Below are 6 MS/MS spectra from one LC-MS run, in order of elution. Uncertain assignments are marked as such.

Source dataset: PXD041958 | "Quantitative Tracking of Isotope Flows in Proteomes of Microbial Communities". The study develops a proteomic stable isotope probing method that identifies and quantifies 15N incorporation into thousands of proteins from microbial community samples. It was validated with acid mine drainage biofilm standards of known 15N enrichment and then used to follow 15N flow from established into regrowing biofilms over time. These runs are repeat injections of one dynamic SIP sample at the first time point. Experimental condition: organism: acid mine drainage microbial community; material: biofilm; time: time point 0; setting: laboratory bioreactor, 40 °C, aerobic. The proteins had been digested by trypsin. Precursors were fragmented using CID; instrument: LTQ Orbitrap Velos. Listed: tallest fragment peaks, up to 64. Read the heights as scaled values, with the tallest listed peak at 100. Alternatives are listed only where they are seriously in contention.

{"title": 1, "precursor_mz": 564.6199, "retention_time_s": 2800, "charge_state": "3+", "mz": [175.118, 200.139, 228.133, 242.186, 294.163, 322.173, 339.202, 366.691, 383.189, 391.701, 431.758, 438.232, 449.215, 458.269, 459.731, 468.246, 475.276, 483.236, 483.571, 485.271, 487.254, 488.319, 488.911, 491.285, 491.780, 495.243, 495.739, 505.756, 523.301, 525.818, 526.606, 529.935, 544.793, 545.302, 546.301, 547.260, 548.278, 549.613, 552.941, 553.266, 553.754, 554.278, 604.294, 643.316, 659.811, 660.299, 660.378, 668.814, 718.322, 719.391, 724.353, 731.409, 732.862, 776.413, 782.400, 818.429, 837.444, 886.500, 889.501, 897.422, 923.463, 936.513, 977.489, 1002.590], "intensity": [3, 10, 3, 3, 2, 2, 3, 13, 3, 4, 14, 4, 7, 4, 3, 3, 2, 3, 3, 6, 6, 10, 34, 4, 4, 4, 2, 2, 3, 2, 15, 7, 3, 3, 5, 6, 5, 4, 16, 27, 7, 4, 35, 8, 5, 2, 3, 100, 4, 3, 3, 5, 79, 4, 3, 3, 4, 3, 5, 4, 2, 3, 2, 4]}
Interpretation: NLKEAFAGESQ[Deamidated]ANRR
Probability correct: 65%
Next best: NLKEAFAGESQAN[Deamidated]RR (30%)
Peaks accounted for under the best match: 175.12: y1, 200.14: a2, 228.13: b2, 242.19: int LK, 339.20: b3-NH3, 366.69: y6++, 468.25: b4-NH3, 485.27: b4, 488.91: y13+++, 495.24: y9++, 526.61: y14+++, 604.29: y11++, 659.81: y12-H2O++, 660.30: y12-NH3++, 668.81: y12++, 724.35: y13-NH3++, 732.86: y13++

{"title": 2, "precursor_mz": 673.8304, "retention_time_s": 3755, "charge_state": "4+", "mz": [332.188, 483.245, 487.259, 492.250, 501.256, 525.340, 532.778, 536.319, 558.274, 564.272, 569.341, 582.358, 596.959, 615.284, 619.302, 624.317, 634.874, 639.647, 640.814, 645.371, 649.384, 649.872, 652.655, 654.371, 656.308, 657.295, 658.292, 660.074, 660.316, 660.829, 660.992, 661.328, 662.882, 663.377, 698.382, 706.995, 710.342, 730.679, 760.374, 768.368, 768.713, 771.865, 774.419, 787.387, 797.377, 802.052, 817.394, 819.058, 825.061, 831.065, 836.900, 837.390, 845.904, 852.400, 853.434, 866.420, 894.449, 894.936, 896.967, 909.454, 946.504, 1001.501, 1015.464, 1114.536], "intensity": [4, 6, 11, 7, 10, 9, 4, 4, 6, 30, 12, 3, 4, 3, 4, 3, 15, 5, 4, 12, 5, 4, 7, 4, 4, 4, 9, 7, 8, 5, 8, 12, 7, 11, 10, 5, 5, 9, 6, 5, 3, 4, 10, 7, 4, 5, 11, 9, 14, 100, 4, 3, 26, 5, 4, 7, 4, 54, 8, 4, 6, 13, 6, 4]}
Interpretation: TVSTIAGHSFPSSGDGVGKEAGFETPR picked at isotope +1
Probability correct: 65%
Next best: something unlisted (35%)
Peaks accounted for: 492.25: b10-H2O++, 501.26: b10++, 564.27: y17+++, 624.32: y12++, 656.31: b14-H2O++, 707.00: y21+++, 710.34: y14++, 730.68: b23+++, 768.37: y23+++, 797.38: y16++, 802.05: y24+++, 831.07: y25+++, 836.90: y17-H2O++, 837.39: y17-NH3++, 845.90: y17++, 1001.50: b10

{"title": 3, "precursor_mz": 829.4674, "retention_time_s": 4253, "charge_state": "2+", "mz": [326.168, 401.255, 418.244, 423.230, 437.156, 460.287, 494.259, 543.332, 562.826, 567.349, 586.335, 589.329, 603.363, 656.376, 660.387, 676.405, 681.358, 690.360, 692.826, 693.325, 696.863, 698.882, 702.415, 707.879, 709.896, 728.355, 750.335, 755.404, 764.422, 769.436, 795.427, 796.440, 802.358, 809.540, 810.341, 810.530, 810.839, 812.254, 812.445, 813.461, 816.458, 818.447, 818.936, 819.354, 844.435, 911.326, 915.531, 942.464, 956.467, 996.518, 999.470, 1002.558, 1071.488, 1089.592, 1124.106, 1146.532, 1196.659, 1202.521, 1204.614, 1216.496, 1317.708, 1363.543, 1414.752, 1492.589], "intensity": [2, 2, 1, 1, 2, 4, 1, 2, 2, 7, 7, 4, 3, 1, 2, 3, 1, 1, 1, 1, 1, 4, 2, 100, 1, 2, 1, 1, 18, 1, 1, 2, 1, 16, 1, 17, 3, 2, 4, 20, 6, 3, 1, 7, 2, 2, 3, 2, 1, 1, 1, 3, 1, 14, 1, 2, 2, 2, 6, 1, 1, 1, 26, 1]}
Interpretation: KIPLDSSVNLETIAR picked at isotope +2
Probability correct: 90%
Peaks accounted for: 326.17: int PLD, 460.29: y4, 567.35: b5, 589.33: y5, 698.88: y13-H2O++, 702.42: y6, 707.88: y13++, 764.42: y14++, 816.46: y7, 915.53: y8, 1002.56: y9, 1089.59: y10, 1196.66: b11, 1204.61: y11, 1317.71: y12, 1414.75: y13

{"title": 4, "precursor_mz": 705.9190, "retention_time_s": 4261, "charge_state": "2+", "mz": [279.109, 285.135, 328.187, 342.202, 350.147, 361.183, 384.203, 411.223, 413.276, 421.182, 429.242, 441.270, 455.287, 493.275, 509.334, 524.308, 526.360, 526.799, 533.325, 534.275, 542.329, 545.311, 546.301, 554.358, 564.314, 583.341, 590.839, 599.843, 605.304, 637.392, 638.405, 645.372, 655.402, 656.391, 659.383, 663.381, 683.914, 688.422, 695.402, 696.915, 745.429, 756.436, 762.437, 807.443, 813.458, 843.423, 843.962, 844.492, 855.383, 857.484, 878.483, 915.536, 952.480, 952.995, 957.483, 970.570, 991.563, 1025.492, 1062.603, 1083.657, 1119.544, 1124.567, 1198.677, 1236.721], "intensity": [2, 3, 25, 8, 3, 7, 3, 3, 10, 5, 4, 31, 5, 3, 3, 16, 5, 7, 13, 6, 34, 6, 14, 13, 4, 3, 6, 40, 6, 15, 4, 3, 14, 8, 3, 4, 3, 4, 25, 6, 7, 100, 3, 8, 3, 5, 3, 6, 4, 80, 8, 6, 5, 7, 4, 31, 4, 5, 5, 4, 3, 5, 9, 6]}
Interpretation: VIDLLTPIGKGQ[Deamidated]R
Probability correct: 95%
Peaks accounted for: 328.19: b3, 342.20: int IDL, 361.18: y3, 413.28: a4, 429.24: y8++, 441.27: b4, 455.29: int IDLL, 526.36: a5, 533.33: y10-H2O++, 542.33: y10++, 546.30: y5, 554.36: b5, 590.84: y11-H2O++, 599.84: y11++, 637.39: b6-H2O, 655.40: b6, 656.39: y12++, 659.38: y6, 696.92: parent-H2O++, 756.44: y7, 857.48: y8, 970.57: y9, 1083.66: y10, 1198.68: y11, 1236.72: b12

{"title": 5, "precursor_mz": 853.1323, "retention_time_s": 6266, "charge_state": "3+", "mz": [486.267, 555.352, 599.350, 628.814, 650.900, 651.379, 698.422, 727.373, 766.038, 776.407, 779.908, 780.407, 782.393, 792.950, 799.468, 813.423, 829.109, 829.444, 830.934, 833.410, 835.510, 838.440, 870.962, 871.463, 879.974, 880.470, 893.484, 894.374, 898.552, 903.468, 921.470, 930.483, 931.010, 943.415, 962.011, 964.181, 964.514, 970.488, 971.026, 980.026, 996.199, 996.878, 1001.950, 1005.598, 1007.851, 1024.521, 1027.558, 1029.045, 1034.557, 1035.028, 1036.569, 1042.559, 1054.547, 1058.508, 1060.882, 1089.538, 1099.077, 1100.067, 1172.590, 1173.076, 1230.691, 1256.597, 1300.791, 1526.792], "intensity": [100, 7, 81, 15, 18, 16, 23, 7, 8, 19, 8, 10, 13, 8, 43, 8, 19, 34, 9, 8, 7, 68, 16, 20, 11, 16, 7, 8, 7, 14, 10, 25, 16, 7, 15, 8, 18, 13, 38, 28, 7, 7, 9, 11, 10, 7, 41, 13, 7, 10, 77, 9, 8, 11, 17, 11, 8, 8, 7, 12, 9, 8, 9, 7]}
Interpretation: SVLDPIRTLETQ[Deamidated]GFTVTVLPVDR
Probability correct: 75%
Next best: something unlisted (25%)
Peaks accounted for: 486.27: y4, 599.35: y5, 698.42: y6, 779.91: b14++, 780.41: b14++ isotope, 799.47: y7, 829.44: y15-H2O++, 838.44: y15++, 870.96: b16-H2O++, 871.46: b16-NH3++, 879.97: b16++, 880.47: y16-NH3++, 930.48: b17++, 971.03: b18-H2O++, 980.03: b18++, 1027.56: b19-H2O++, 1036.57: b19++

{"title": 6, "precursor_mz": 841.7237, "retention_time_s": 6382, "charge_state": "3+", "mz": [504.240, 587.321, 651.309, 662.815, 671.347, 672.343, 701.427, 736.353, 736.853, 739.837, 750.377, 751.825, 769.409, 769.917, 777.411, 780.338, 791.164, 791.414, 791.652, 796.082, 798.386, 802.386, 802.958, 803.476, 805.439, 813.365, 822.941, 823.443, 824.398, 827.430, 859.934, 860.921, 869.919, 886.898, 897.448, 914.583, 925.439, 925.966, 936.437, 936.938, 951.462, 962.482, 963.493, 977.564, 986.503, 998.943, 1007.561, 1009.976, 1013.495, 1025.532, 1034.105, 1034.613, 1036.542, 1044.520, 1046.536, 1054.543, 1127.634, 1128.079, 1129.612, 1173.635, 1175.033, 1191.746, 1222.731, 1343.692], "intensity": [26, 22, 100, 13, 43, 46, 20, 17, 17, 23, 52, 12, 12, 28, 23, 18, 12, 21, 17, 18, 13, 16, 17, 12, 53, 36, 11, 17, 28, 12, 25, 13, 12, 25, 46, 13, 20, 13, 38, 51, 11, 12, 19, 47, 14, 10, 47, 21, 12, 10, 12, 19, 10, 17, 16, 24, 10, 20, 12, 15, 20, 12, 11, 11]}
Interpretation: KVADISYWGPECEFFVFDDVR picked at isotope +1
Probability correct: 90%
Peaks accounted for: 504.24: y4, 651.31: y5, 739.84: b13++, 750.38: y6, 751.83: y12++, 777.41: b7, 780.34: y13++, 813.37: b14++, 886.90: b15++, 897.45: y7, 936.44: b16++, 936.94: b16++ isotope, 963.49: b8, 1009.98: b17++, 1044.52: y8